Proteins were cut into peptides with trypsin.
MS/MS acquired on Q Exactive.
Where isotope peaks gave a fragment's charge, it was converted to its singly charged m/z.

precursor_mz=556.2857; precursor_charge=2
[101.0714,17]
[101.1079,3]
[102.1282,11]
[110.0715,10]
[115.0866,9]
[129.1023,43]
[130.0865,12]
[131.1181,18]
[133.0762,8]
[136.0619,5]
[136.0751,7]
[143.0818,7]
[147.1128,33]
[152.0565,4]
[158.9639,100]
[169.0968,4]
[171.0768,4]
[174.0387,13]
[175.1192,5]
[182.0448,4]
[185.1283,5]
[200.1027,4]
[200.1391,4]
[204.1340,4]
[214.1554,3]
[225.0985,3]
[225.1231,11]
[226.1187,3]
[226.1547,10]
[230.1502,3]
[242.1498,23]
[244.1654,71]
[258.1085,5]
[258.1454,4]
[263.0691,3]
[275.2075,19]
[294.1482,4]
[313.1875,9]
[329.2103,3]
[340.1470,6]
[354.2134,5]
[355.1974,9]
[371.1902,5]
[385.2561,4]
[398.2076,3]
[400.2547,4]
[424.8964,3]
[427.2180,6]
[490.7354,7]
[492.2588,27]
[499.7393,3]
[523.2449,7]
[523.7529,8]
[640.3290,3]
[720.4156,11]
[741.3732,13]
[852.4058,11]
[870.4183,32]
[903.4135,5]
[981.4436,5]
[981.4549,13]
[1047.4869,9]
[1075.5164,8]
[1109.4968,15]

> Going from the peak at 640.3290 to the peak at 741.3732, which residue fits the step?
Gap: 101.0442 | Match: threonine (T) | Residue mass: 101.0477

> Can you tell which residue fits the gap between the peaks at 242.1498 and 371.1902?
Peak-to-peak difference 129.0404; matches glutamate (E), residue mass 129.0426.

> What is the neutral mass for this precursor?
By the relation M = (m/z − 1.00728) × 2, M is 1110.557 Da.

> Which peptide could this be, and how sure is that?
LQETSYDKK (confidence 99%)

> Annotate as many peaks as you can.
129.1023	y1-18
147.1128	y1
870.4183	y7
242.1498	b2
275.2075	y2
101.0714	immonium Q
741.3732	y6
981.4549	y8-17
130.0865	y1-17
852.4058	y7-18
225.1231	b2-17
490.7354	y8-18^2+
136.0751	immonium Y
371.1902	b3
499.7393	y8^2+
101.1079	immonium K
214.1554	a2
640.3290	y5

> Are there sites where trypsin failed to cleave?
1 found, after K8.

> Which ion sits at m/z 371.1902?
m/z 371.1902 is identified as b3, representing the first 3 residues (LQE), charge 1+.

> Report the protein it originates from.
Translationally-controlled tumor protein homolog (tpt1, Q9DGK4), residues 77 to 85.